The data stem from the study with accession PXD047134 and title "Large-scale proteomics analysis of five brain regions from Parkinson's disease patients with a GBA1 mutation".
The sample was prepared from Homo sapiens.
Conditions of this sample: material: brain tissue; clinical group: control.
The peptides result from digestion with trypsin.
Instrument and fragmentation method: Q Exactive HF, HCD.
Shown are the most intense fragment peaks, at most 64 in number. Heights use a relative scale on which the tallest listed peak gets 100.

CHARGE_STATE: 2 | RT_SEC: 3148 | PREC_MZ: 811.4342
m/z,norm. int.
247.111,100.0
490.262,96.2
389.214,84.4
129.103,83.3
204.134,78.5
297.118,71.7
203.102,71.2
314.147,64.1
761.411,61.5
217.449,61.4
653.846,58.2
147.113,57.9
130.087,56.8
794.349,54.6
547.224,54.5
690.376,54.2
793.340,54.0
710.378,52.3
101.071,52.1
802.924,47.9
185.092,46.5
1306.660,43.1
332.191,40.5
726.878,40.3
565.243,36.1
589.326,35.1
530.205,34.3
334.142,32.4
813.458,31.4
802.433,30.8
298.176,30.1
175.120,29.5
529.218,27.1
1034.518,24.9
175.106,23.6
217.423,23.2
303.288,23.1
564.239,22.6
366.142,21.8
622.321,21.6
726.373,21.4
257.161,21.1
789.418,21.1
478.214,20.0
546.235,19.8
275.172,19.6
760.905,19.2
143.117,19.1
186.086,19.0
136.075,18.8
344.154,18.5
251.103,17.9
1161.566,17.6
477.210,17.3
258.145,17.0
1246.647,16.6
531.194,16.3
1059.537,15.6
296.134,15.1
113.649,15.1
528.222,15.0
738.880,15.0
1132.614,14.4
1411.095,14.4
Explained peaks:
101.071	Q immonium
129.103	y1-18
130.087	y1-17
147.113	y1
175.106	a2
185.092	b2-18
186.086	internal GQ
203.102	b2
257.161	y2-18
258.145	y2-17
275.172	y2
298.176	b3-18
332.191	y3
344.154	internal TGGQ
389.214	y4
490.262	y5
589.326	y6
653.846	y14^2+
690.376	y7
710.378	y15^2+
760.905	y16^2+
761.411	y8
802.433	precursor-18^2+
802.924	precursor-17^2+
1132.614	b12
1306.660	y14
Proposed peptides: {"TTICGKGLSATVTGGQK": 0.99}
Calculated mass: 1620.8505 Da; Matched intensity: 49%; From protein: Myelin proteolipid protein (PLP1, P60201); Position in protein: 106-122; Measured neutral mass: 1620.854 Da; Residues whose order the peaks leave open: C4-S9